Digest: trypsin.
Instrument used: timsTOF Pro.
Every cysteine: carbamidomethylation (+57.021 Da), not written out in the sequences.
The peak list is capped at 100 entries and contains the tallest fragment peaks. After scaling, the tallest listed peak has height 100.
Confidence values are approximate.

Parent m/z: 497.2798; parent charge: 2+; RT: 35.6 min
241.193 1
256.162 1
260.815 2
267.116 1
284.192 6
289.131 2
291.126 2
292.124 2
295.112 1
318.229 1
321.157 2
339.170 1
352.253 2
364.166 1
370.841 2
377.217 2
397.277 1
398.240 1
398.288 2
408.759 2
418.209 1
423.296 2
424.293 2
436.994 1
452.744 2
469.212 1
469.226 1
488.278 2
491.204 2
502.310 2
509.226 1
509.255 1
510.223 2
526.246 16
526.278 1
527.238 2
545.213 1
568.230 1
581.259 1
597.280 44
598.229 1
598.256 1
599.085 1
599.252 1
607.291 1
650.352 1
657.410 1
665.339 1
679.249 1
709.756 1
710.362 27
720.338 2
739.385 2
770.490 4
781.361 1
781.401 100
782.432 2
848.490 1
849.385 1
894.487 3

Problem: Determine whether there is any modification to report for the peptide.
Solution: None.

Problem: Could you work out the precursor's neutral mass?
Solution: The expression (m/z − 1.00728) × 2 evaluates to 992.545 Da.

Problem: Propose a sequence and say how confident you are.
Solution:
- VIALAGYMR, 99%

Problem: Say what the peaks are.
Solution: 267.116 internal YM-28, 284.192 b3, 289.131 y2-17, 295.112 internal YM, 397.277 b4, 469.226 y3, 488.278 parent-18^2+, 509.226 y4-17, 526.246 y4, 597.280 y5, 710.362 y6, 781.401 y7, 894.487 y8

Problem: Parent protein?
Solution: Phosphoribosylglycinamide formyltransferase (purN, A0A0H3C8S7), residues 87 to 95.

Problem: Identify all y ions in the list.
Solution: y3, y4, y5, y6, y7 and y8.

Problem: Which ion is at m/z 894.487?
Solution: The peak at m/z 894.487 comes from y8, that is, the last 8 residues (IALAGYMR), charge 1+.

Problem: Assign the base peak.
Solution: The annotation at m/z 781.401 is y7, which stands for the last 7 residues (ALAGYMR), charge 1+.